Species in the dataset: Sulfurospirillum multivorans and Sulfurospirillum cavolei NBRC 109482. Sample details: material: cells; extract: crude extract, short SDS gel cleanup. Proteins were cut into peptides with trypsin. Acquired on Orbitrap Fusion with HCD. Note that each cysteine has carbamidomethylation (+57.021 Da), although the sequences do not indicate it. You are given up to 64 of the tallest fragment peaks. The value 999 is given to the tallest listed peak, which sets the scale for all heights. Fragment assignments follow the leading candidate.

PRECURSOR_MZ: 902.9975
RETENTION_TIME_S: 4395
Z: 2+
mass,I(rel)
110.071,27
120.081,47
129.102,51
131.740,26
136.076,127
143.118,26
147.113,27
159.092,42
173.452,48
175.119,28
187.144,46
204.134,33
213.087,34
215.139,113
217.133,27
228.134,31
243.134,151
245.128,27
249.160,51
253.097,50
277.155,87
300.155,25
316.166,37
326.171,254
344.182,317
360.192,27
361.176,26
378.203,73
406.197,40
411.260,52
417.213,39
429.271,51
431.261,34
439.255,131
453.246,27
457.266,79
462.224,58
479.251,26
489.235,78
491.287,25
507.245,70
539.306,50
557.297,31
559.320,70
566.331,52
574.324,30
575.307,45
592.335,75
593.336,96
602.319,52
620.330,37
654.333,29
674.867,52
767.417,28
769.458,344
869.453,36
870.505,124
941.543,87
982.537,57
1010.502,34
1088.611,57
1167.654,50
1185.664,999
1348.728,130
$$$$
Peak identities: 120.08 immonium F; 129.10 y1-H2O; 136.08 immonium Y; 147.11 y1; 204.13 y2; 215.14 a2; 217.13 internal-PF-CO; 228.13 internal-NI; 243.13 b2; 245.13 internal-PF; 249.16 internal-LY-CO; 277.16 internal-LY; 316.17 internal-PFA; 326.17 b3-H2O; 344.18 b3; 360.19 internal-TLY-H2O; 378.20 internal-TLY; 417.21 internal-PFAT; 429.27 a4; 431.26 y4; 439.26 b4-H2O; 453.25 internal-PLGAN; 457.27 b4; 507.25 internal-ETLY; 559.32 y6; 566.33 internal-PLGANI; 592.34 a5; 593.34 y12++; 602.32 b5-H2O; 620.33 b5; 674.87 y13++; 769.46 y8; 870.51 y9; 941.54 y10; 1088.61 y11; 1167.65 y12-H2O; 1185.66 y12; 1348.73 y13
Assignment: LETLYPFATPLGANIGK, probability 99%
PTMs: none; Molecular formula: C85H133N19O24; Calculated mass: 1803.9771 Da; Precursor error: +1.9 ppm; Organism: Sulfurospirillum multivorans; Order not fixed by the main ion series: L1-E2, P10-L11, G12-A13, N14-I15